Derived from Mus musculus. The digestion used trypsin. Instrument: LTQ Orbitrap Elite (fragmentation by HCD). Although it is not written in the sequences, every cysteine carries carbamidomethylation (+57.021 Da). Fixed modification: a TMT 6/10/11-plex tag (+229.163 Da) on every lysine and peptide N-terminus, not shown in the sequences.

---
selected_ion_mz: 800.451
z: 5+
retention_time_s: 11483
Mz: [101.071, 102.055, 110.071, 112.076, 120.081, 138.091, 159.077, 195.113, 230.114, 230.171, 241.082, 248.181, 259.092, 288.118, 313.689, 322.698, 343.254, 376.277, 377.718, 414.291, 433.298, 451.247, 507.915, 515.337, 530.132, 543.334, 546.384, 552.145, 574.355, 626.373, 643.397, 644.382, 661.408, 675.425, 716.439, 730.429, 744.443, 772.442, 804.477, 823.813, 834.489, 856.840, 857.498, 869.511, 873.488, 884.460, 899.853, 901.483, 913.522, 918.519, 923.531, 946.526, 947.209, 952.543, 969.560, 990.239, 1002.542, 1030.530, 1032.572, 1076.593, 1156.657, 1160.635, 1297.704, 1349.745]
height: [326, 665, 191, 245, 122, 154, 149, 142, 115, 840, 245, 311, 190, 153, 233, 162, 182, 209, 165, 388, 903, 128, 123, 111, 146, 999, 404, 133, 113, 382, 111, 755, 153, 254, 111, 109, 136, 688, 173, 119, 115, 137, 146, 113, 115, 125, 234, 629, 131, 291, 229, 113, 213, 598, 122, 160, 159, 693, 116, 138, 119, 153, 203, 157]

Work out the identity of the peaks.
{"543.334": "b3", "433.298": "y2", "230.171": "cleaved tag", "644.382": "b4", "1030.530": "b7", "772.442": "b5", "102.055": "E immonium", "901.483": "b6", "952.543": "y20^3", "546.384": "y3", "414.291": "b2", "626.373": "b4-H2O", "101.071": "Q immonium", "918.519": "y6", "675.425": "y4", "241.082": "EE-H2O internal", "899.853": "y18^3", "923.531": "y19^3", "376.277": "y1", "1297.704": "y9", "110.071": "H immonium", "259.092": "EE internal", "343.254": "b1", "804.477": "y5", "990.239": "y21^3", "288.118": "SAE internal", "1160.635": "y8", "159.077": "SA internal", "856.840": "y17^3", "744.443": "a5", "451.247": "y6-NH3^2", "884.460": "b6-NH3", "823.813": "y16^3", "873.488": "a6", "230.114": "TQ internal", "515.337": "a3"}

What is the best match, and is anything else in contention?
* LAETQEEISAEVSAKAEKVHELNEEIGK - secure

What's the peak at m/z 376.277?
The peak at m/z 376.277 is assigned to y1, which represents the last residue (K), charge 1+.